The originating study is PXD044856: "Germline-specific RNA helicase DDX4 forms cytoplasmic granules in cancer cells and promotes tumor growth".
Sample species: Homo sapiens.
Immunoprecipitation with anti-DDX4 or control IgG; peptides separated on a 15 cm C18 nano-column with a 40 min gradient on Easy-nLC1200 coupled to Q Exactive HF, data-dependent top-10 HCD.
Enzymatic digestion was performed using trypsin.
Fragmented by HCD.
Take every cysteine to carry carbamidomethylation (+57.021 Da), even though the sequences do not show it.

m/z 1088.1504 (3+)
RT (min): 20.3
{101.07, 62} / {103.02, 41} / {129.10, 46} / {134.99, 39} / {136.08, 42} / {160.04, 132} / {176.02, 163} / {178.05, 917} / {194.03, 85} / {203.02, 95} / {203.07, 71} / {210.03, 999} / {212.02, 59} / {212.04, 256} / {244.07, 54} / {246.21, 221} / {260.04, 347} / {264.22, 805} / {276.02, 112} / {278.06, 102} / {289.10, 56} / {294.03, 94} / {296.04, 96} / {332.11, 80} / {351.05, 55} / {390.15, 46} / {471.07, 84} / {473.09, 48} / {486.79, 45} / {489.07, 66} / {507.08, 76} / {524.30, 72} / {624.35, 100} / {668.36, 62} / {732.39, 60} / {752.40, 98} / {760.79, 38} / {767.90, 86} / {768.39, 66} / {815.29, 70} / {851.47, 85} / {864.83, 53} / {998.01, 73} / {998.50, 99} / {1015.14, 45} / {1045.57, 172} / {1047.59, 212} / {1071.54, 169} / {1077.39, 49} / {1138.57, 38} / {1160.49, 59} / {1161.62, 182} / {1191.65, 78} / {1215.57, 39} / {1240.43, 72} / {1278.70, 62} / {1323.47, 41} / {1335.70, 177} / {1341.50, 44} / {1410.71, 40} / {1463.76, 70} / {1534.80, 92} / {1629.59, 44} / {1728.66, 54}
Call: SDEYNSHDEYTCQVAQGSGSPVVQSFSRK
ID confidence: almost certain
Monoisotopic mass: 3261.4269 Da; Precursor mass error: +0.8 ppm; Share of listed intensity explained: 26%; Cleavages seen: 16 of 28; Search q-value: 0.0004; Observed mass: 3261.429 Da; Order taken from the database: S1-D2, Y4-H7, D8-E9, C12-Q13, G19-S20, P21-V22, S25-K29
Annotated peaks: 624.35 y5; 752.40 y6; 851.47 y7; 1047.59 y9; 524.30 y9 2+; 1191.65 y11; 1278.70 y12; 1335.70 y13; 668.36 y13 2+; 1463.76 y14; 732.39 y14 2+; 1534.80 y15; 767.90 y15 2+; 1215.57 y22 2+; 203.07 b2; 332.11 b3; 1077.39 b9; 1240.43 b10; 1341.50 b11; 1629.59 b13; 815.29 b13 2+; 1728.66 b14; 864.83 b14 2+; 129.10 y1-H2O; 1323.47 b11-H2O; 390.15 int(TCQ); 101.07 imm Q; 136.08 imm Y